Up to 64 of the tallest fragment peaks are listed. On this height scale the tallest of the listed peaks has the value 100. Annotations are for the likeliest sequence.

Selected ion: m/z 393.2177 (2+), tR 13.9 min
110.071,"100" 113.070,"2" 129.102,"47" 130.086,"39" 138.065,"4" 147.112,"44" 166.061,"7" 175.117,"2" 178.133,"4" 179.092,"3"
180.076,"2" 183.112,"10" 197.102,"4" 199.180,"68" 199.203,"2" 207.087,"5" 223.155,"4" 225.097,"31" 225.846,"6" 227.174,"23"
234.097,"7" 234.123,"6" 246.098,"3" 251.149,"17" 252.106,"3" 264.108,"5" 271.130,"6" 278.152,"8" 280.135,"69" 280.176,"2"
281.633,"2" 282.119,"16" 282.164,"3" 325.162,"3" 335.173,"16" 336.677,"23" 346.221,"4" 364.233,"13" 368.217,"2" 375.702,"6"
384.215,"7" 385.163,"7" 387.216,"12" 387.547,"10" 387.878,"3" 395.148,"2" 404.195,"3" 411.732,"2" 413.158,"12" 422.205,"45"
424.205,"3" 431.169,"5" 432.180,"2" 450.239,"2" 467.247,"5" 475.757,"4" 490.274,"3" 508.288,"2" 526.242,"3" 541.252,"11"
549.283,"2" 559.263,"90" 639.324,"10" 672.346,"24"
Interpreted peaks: y1 at 147.112; y2 at 278.152; y3 at 335.173; y4 at 422.205; y5 at 559.263; y5²⁺ at 280.135; y6 at 672.346; y6²⁺ at 336.677; b2 at 227.174; b3 at 364.233; b5 at 508.288; b6 at 639.324; y1-H2O at 129.102; y1-NH3 at 130.086; y4-H2O at 404.195; y5-H2O at 541.252; y5-H2O²⁺ at 271.130; b3-H2O at 346.221; b5-H2O at 490.274; a2 at 199.180; prec-H2O²⁺ at 384.215; internal HS-CO at 197.102; internal HS-H2O at 207.087; internal LH-CO at 223.155; internal HS at 225.097; internal LH at 251.149; internal HSG-H2O at 264.108; internal HSG at 282.119; internal HSGM at 413.158; immonium H at 110.071
Matches:
#1 LLHSGMK (almost certain)
Theoretical neutral mass: 784.4265 Da
Cleavages seen: 6 of 6
Protein match: Bromodomain-containing protein 7 (BRD7, Q9NPI1)
Organism: Homo sapiens
Measured neutral mass: 784.421 Da
Residues whose order the peaks leave open: none

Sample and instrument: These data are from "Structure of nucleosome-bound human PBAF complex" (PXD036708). The sample originates from Homo sapiens. Structural study of the recombinant 13-subunit human PBAF chromatin remodeling complex bound to an in vitro acetylated nucleosome in the ADP-BeF3 state. Cross-linking mass spectrometry of the PBAF-nucleosome complex supported cryo-EM model building; the three runs are repeat injections of one cross-linked sample. Sample conditions: strain: Expi293F; material: purified recombinant PBAF complex bound to acetylated nucleosome; treatment: DSS cross-linking with ADP-BeF3. The proteins were cleaved with trypsin. Fragmentation: HCD; instrument: Q Exactive.